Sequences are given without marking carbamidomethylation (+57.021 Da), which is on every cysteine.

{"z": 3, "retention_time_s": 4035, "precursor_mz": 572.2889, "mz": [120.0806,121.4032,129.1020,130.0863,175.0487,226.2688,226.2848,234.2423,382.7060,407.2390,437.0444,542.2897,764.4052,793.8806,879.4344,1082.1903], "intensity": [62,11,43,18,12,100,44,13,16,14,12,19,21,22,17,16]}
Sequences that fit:
1) KGDQLFFDW[Trp->Kynurenin]RPSSK (speculative, 35%)
2) none of these (fair, 65%)
Precursor neutral mass: 1713.845 Da
Peak identities: 764.4052: y6 | 382.7060: y6^2 | 879.4344: y7 | 793.8806: y13^2 | 542.2897: b5 | 129.1020: y1-18 | 130.0863: y1-17 | 120.0806: imm(F)

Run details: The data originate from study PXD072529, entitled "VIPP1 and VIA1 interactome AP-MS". Species in the dataset: Synechocystis sp. PCC 6803 and Chlamydomonas reinhardtii. The sample: extract: co-immunoprecipitation eluate, in-gel trypsin digest. Protein digestion was performed with trypsin. Frag. method: HCD.